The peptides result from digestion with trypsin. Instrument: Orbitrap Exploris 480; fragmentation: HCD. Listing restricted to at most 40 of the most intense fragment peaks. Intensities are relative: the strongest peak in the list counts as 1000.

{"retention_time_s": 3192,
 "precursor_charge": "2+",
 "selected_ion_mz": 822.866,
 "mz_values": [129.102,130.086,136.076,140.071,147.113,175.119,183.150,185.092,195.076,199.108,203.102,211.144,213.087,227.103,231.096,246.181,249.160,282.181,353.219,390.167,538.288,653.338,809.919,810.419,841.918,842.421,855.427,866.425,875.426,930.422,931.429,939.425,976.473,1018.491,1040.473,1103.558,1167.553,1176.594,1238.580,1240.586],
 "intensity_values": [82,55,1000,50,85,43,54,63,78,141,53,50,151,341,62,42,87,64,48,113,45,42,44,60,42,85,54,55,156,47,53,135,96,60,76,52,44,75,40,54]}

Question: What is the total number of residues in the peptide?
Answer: 13 residues long.

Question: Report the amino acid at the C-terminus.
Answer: Residue: lysine (K).

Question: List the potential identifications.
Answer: YDQGYYSMVYEVK [99%]

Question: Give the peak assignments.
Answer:
* 129.102 = y1-H2O
* 130.086 = y1-NH3
* 136.076 = Y immonium
* 147.113 = y1
* 246.181 = y2
* 538.288 = y4
* 855.427 = y7
* 1018.491 = y8
* 1238.580 = y10